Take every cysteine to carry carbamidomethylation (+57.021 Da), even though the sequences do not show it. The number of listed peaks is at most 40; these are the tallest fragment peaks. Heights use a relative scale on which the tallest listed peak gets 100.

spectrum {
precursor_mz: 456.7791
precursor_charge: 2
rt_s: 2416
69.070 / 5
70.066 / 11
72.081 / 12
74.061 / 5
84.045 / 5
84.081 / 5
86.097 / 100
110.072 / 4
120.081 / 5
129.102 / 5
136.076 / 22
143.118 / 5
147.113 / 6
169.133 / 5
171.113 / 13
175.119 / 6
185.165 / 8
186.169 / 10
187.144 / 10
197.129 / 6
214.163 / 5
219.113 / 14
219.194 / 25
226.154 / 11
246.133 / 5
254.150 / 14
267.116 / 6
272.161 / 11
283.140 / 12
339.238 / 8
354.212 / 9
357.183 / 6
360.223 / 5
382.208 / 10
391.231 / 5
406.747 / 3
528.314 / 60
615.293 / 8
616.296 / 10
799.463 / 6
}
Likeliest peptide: IGTLPANVK
Match confidence: firm, 99%
Modifications: none
Formula: C41H73N11O12
Calculated monoisotopic mass: 911.5440 Da
Share of listed intensity explained: 60%
Residues the ladder does not order: P5-A6, N7-V8
Fragment ions:
70.066,immonium P
72.081,immonium V
74.061,immonium T
84.081,immonium K-NH3
86.097,immonium L/I
129.102,y(1)-H2O
143.118,a(2)
147.113,y(1)
171.113,b(2)
254.150,b(3)-H2O
272.161,b(3)
283.140,internal-PAN
360.223,y(3)
382.208,internal-PANV
391.231,y(8)-H2O 2+
528.314,y(5)
799.463,y(8)

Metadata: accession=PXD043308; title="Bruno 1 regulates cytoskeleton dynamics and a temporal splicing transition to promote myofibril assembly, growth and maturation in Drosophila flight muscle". Biological source: Drosophila melanogaster. Sample conditions: material: flight muscle. The enzyme used for digestion was trypsin. Note that the data were acquired on Q Exactive HF with HCD fragmentation.